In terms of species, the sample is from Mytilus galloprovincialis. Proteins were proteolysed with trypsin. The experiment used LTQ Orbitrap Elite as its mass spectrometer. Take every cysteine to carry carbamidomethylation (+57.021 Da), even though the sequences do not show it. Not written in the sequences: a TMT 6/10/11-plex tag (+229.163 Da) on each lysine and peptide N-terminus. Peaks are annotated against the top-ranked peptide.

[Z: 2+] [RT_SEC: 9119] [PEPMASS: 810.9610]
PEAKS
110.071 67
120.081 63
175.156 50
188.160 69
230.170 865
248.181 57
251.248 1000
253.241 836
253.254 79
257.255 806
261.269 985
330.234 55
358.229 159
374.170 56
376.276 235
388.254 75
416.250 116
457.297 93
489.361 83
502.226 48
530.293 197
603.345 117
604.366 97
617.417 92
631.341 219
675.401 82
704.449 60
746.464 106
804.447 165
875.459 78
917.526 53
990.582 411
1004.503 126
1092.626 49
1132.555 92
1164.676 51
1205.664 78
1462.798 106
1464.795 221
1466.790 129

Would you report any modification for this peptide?
None.

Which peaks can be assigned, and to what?
y1: 376.276
y2: 489.361
y3: 617.417
y4: 746.464
y6: 990.582
y8: 1205.664
y8²⁺: 603.345
b1: 416.250
b2: 530.293
b3: 631.341
b5: 875.459
b6: 1004.503
b7: 1132.555
a1: 388.254
int(PFE): 374.170
immonium F: 120.081
cleaved tag: 230.170

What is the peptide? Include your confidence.
WNTPFEQLK (0.99)

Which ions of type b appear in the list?
b1, b2, b3, b5, b6 and b7.

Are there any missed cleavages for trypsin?
Missed sites: 0.